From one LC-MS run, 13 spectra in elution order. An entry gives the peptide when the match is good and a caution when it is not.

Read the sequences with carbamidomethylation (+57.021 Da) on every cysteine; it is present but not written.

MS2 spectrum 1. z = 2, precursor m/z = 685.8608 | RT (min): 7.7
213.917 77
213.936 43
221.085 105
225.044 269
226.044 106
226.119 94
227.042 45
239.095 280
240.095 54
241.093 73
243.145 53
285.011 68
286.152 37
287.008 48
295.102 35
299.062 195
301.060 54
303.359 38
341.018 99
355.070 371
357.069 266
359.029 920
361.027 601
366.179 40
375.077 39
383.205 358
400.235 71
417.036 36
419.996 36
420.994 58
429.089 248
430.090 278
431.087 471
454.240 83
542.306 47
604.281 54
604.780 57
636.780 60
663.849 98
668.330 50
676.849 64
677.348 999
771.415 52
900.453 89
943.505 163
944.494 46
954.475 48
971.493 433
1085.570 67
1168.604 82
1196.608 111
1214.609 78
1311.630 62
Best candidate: RENK(lac)GATAAPQR
Posterior probability: 0.65
Other possibilities: -
Fragment ions:
- y3+, 400.24
- y5+, 542.31
- y8+, 771.42
- y10+, 1085.57
- y11+, 1214.61
- b2+, 286.15
- b8+, 900.45
- b9+, 971.49
- b11+, 1196.61
- y3-NH3+, 383.21
- y4-NH3+, 454.24
- b9-NH3+, 954.48
- a11+, 1168.60
- precursor-H2O++, 676.85
- precursor-NH3++, 677.35

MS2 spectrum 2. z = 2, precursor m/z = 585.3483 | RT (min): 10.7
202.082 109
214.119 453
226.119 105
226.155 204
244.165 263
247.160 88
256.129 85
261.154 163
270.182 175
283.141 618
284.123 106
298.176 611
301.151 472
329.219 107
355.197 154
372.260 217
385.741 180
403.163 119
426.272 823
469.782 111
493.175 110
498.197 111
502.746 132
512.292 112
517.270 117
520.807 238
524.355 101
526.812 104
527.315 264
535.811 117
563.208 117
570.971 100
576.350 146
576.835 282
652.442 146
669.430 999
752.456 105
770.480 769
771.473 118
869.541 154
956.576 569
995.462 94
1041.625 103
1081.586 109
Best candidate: VNSVTPK(lac)KPK
Posterior probability: 0.85
Other possibilities: -
Fragment ions:
- y2+, 244.17
- y3+, 372.26
- y5+, 669.43
- y6+, 770.48
- y6++, 385.74
- y7+, 869.54
- y8+, 956.58
- y9++, 535.81
- b2+, 214.12
- b3+, 301.15
- b9++, 512.29
- y2-H2O+, 226.16
- y6-H2O+, 752.46
- y7-H2O++, 426.27
- y8-H2O++, 469.78
- y9-H2O++, 526.81
- b3-H2O+, 283.14
- b3-NH3+, 284.12
- precursor-H2O++, 576.35
- precursor-NH3++, 576.84
- int NS, 202.08
- int PK(lac)-CO, 270.18
- int PK(lac), 298.18
- int K(lac)K, 329.22
- int TPK(lac)K, 527.32

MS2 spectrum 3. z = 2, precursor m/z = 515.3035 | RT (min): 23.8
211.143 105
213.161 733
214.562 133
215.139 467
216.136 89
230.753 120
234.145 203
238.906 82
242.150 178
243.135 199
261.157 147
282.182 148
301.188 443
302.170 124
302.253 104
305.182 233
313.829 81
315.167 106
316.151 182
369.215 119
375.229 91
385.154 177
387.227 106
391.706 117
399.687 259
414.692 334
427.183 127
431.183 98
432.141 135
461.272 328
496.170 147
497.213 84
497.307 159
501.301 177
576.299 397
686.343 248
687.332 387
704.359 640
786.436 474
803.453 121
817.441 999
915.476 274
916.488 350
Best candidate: LVIQDK(lac)NK
Posterior probability: 0.55
Other possibilities: LVIQDKNK(lac) [0.20]
Fragment ions for the leading candidate:
- y2+, 261.16
- y3+, 461.27
- y4+, 576.30
- y5+, 704.36
- y6+, 817.44
- b2+, 213.16
- y5-H2O+, 686.34
- y5-NH3+, 687.33

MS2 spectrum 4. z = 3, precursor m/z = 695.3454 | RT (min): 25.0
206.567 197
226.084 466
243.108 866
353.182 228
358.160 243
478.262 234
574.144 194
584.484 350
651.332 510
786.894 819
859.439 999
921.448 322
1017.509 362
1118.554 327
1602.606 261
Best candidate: NQTPAPSAAQTSAPSK(lac)YHR
Posterior probability: 0.40
Other possibilities: -
Fragment ions:
- y6+, 859.44
- y8+, 1017.51
- y9+, 1118.55
- y14++, 786.89
- b2+, 243.11
- b2-NH3+, 226.08
- int PAPS, 353.18

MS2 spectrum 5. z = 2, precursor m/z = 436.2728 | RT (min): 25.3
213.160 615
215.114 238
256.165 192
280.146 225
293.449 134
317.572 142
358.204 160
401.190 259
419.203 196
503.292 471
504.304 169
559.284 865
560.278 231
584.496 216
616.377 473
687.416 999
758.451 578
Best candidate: LAALQK(lac)R
Posterior probability: 0.90
Other possibilities: -
Fragment ions:
- y3+, 503.29
- y4+, 616.38
- y5+, 687.42
- y6+, 758.45
- b3+, 256.17
- y2-NH3+, 358.20

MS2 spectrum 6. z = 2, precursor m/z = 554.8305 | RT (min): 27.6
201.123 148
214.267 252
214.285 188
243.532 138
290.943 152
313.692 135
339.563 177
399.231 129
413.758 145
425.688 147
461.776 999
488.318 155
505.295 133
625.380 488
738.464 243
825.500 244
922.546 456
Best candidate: VSPSIHK(lac)LR
Posterior probability: 0.90
Other possibilities: -
Fragment ions:
- y3+, 488.32
- y4+, 625.38
- y5+, 738.46
- y6+, 825.50
- y7+, 922.55
- y7++, 461.78
- y8++, 505.30
- int SI, 201.12

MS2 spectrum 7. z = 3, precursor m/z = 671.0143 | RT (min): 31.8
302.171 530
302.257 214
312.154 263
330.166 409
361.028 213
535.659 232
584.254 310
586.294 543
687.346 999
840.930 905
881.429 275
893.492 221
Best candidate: K(lac)EPPKEETAQLTGPEAGR at M+1
Posterior probability: 0.40
Other possibilities: -
Fragment ions:
- y6+, 586.29
- y7+, 687.35
- y16++, 840.93
- b2+, 330.17
- b2-H2O+, 312.15
- b16-NH3++, 881.43
- a2+, 302.17

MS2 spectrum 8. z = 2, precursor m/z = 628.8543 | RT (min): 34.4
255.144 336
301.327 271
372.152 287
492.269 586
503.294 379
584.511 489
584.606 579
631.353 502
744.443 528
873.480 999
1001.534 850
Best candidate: AAIQELQQK(lac)R
Posterior probability: 0.90
Other possibilities: -
Fragment ions:
- y3+, 503.29
- y4+, 631.35
- y5+, 744.44
- y6+, 873.48
- y7+, 1001.53
- y7-H2O++, 492.27

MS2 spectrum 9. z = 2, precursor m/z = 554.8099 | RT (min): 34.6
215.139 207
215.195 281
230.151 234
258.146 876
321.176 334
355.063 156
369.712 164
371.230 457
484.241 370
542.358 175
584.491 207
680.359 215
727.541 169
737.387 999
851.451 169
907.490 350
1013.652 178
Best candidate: K(lac)GIGPVYSSK at M+1
Posterior probability: 0.90
Other possibilities: -
Fragment ions:
- y3+, 321.18
- y4+, 484.24
- y6+, 680.36
- y7+, 737.39
- y9+, 907.49
- b2+, 258.15
- b3+, 371.23
- a2+, 230.15

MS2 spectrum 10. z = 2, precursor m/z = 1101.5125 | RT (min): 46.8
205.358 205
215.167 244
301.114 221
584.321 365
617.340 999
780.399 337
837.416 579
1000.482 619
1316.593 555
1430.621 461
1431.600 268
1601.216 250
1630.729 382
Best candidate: IGGDAGTSLNSNDYGYGGQK(lac)R
Posterior probability: 0.40
Other possibilities: -
Fragment ions:
- y5+, 617.34
- y6+, 780.40
- y7+, 837.42
- y8+, 1000.48
- y11+, 1316.59
- y12+, 1430.62
- y14+, 1630.73
- int GGDA, 301.11

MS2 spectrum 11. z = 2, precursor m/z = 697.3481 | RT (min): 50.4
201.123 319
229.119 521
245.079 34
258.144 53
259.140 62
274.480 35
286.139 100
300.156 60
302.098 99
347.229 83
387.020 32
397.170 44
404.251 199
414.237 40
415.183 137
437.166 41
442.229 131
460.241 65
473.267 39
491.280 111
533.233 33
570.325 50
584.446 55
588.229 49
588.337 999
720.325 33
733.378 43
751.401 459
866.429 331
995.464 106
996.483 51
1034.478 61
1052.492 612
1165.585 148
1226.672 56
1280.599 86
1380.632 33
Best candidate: LDLGEDYPSGK(lac)K
Posterior probability: 0.75
Other possibilities: -
Fragment ions:
- y2+, 347.23
- y3+, 404.25
- y4+, 491.28
- y5+, 588.34
- y6+, 751.40
- y7+, 866.43
- y8+, 995.46
- y9+, 1052.49
- y10+, 1165.59
- y11+, 1280.60
- b2+, 229.12
- y4-H2O+, 473.27
- y5-H2O+, 570.33
- y9-H2O+, 1034.48
- a2+, 201.12
- int ED, 245.08
- int GK(lac), 258.14
- int DLG, 286.14
- int LGE, 300.16
- int GED, 302.10
- int DLGE, 415.18
- int PSGK(lac), 442.23

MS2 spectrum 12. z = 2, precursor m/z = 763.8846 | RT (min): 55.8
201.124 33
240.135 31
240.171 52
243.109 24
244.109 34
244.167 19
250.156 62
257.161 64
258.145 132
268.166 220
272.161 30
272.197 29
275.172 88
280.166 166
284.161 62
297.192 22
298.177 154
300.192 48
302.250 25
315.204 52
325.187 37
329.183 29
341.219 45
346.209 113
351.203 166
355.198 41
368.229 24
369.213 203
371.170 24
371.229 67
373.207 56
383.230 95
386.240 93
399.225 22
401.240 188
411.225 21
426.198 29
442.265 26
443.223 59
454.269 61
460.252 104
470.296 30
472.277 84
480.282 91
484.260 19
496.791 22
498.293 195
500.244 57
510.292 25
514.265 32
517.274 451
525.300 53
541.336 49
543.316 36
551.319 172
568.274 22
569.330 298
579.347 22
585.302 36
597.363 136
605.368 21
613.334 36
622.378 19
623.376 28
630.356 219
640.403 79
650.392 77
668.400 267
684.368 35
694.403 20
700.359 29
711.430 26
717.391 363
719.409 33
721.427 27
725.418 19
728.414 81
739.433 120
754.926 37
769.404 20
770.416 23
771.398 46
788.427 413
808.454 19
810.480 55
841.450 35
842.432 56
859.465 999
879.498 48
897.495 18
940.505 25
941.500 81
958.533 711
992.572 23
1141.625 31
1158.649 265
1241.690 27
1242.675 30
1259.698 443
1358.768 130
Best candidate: no peptide assigned

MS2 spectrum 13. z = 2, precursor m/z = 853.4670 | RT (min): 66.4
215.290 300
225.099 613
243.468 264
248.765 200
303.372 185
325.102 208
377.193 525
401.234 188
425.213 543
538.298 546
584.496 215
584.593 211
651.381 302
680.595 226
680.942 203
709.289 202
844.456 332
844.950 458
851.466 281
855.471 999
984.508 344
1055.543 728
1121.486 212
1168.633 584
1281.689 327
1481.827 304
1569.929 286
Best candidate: HSK(lac)LLAEPAGGLVGER
Posterior probability: 0.40
Other possibilities: -
Fragment ions:
- y9+, 855.47
- y10+, 984.51
- y11+, 1055.54
- y12+, 1168.63
- y14+, 1481.83
- b2+, 225.10
- b3+, 425.21
- b4+, 538.30
- b5+, 651.38
- b7+, 851.47
- precursor-H2O++, 844.46
- precursor-NH3++, 844.95

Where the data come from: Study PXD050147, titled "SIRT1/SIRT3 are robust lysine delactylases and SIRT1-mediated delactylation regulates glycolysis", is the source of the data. Sample species: Homo sapiens. The study asks whether the sirtuins SIRT1 and SIRT3 remove lysine lactylation (Kla) and which proteins they target. Proteins from wild-type, SIRT1 knockout and SIRT3 knockout HepG2 cells were digested, and lactylated or acetylated peptides were enriched with pan-specific antibodies and quantified. Sample conditions: strain: HepG2; material: cells; health: hepatoblastoma; genotype: SIRT1 knockout; extract: lysine lactylation peptide enrichment (pan anti-Kla). The digest was prepared with trypsin. The spectra come from Q Exactive HF, and fragmentation was by HCD.